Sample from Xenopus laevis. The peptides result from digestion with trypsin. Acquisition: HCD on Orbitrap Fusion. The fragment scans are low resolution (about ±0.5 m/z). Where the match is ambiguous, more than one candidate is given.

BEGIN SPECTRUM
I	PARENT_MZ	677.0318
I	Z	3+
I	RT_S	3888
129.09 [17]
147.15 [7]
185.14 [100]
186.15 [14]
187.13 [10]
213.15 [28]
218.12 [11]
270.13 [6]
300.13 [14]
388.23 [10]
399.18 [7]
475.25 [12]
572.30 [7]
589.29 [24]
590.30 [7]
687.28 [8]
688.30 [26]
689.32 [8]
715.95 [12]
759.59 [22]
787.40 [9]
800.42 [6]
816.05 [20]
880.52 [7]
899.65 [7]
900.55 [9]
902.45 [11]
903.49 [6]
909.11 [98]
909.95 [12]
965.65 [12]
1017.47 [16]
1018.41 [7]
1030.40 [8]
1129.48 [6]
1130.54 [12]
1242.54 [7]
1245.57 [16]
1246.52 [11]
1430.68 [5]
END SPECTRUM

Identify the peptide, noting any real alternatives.
VIGELSGKDLDDVVNSGLAK
Posterior probability: 0.99

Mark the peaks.
185.14 a2, 909.11 y18 2+, 213.15 b2, 688.30 y7, 589.29 y6, 759.59 y15 2+, 816.05 y16 2+, 129.09 y1-H2O, 1245.57 y12, 1017.47 y10, 300.13 b6 2+, 715.95 y14 2+, 1130.54 y11, 475.25 y5, 965.65 y19 2+, 218.12 y2, 902.45 y9, 1246.52 y12 13C, 388.23 y4, 787.40 y8, 687.28 y13 2+, 689.32 y7 13C, 1242.54 b12, 1018.41 y10 13C, 572.30 y6-NH3, 880.52 y17 2+, 399.18 b4, 590.30 y6 13C, 147.15 y1, 903.49 y9 13C, 270.13 b3, 1430.68 y14